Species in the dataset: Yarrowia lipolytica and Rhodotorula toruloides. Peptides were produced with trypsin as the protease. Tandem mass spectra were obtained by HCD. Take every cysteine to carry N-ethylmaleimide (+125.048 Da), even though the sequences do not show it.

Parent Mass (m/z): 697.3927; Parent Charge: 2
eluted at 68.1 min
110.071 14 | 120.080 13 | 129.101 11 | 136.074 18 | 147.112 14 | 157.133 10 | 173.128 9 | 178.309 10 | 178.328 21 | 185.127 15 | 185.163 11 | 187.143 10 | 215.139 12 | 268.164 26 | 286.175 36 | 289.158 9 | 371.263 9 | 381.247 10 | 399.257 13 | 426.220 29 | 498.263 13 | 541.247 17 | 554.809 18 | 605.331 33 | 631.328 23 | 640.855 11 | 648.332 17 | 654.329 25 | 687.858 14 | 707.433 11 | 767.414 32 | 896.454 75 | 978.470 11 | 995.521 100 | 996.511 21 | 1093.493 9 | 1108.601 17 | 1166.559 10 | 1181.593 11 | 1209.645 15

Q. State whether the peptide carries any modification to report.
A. Modifications to report: none.

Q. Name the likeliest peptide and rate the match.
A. LATIVEIIDHNR (near certain)

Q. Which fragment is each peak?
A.
289.158  y2
426.220  y3
541.247  y4
654.329  y5
767.414  y6
896.454  y7
995.521  y8
498.263  y8 2+
1108.601  y9
554.809  y9 2+
1209.645  y10
605.331  y10 2+
640.855  y11 2+
185.127  b2
286.175  b3
399.257  b4
268.164  b3-H2O
381.247  b4-H2O
157.133  a2
371.263  a4
187.143  internal-TI-CO
215.139  internal-TI
110.071  immonium H